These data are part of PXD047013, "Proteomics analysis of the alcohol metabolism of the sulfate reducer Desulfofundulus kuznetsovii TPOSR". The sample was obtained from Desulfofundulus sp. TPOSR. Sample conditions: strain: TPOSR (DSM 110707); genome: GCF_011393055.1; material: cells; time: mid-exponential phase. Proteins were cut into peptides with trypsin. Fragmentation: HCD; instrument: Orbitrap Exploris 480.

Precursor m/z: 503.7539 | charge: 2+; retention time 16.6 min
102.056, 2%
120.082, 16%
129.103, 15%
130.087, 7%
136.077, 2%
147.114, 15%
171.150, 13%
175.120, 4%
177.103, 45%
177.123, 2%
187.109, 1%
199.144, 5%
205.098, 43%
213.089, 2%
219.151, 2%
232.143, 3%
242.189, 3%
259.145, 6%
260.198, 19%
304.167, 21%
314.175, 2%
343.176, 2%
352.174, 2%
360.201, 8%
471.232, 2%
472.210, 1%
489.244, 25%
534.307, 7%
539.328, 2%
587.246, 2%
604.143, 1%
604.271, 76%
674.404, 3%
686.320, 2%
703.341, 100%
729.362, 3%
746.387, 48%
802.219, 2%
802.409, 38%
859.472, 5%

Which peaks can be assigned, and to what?
175.12 -> y1 +R; 232.14 -> y2 +G; 360.20 -> y3 +Q; 489.24 -> y4 +E; 604.27 -> y5 +D; 703.34 -> y6 +V; 352.17 -> y6 2+; 802.41 -> y7 +V; 205.10 -> b2 +GF; 304.17 -> b3 +V; 343.18 -> y3-NH3; 471.23 -> y4-H2O; 587.25 -> y5-NH3; 686.32 -> y6-NH3; 177.10 -> a2; 171.15 -> internal-VV-CO; 199.14 -> internal-VV; 314.18 -> internal-VVD; 472.21 -> internal-VDEQ; 102.06 -> immonium E; 120.08 -> immonium F

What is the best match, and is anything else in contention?
GFVVDEQGR
Probability: 99%
Other contenders: nothing close